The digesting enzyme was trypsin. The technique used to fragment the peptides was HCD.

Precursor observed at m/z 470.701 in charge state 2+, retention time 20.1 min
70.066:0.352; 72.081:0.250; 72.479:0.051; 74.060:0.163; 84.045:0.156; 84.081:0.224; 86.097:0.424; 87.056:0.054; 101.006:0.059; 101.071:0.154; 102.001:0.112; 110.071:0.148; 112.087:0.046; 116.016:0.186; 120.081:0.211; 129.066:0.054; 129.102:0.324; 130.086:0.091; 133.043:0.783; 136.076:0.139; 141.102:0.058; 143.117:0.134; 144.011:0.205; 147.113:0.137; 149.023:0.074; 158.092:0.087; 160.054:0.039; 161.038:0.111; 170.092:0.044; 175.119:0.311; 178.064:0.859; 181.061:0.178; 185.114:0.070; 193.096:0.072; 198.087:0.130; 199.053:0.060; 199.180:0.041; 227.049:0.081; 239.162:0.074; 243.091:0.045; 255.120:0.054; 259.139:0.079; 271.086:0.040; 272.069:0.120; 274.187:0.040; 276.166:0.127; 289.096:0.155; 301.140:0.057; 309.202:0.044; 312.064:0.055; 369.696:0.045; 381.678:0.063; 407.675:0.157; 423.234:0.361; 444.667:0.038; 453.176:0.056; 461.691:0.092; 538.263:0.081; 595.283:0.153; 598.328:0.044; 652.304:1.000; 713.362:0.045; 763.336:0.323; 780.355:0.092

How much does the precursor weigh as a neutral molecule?
Multiplying (m/z − 1.00728) by 2 gives a neutral mass of 939.387 Da.

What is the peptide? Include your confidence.
C[+57.0215]QGGDFTR
Estimated probability: 99%

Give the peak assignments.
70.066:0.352 ?; 72.081:0.250 ?; 72.479:0.051 ?; 74.060:0.163 immonium T; 84.045:0.156 immonium Q-NH3; 84.081:0.224 ?; 86.097:0.424 ?; 87.056:0.054 ?; 101.006:0.059 ?; 101.071:0.154 immonium Q; 102.001:0.112 ?; 110.071:0.148 ?; 112.087:0.046 immonium R-NH3; 116.016:0.186 ?; 120.081:0.211 immonium F; 129.066:0.054 ?; 129.102:0.324 ?; 130.086:0.091 ?; 133.043:0.783 a1; 136.076:0.139 ?; 141.102:0.058 ?; 143.117:0.134 ?; 144.011:0.205 ?; 147.113:0.137 ?; 149.023:0.074 ?; 158.092:0.087 y1-NH3; 160.054:0.039 ?; 161.038:0.111 ?; 170.092:0.044 ?; 175.119:0.311 y1; 178.064:0.859 ?; 181.061:0.178 ?; 185.114:0.070 ?; 193.096:0.072 ?; 198.087:0.130 ?; 199.053:0.060 ?; 199.180:0.041 ?; 227.049:0.081 ?; 239.162:0.074 ?; 243.091:0.045 ?; 255.120:0.054 ?; 259.139:0.079 y2-NH3; 271.086:0.040 b2-H2O; 272.069:0.120 b2-NH3; 274.187:0.040 ?; 276.166:0.127 y2; 289.096:0.155 b2; 301.140:0.057 ?; 309.202:0.044 ?; 312.064:0.055 ?; 369.696:0.045 ?; 381.678:0.063 y7-H2O++; 407.675:0.157 ?; 423.234:0.361 y3; 444.667:0.038 ?; 453.176:0.056 ?; 461.691:0.092 prec-H2O++; 538.263:0.081 y4; 595.283:0.153 y5; 598.328:0.044 ?; 652.304:1.000 y6; 713.362:0.045 ?; 763.336:0.323 y7-NH3; 780.355:0.092 y7

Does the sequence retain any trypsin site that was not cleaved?
None were missed.

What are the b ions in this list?
b2.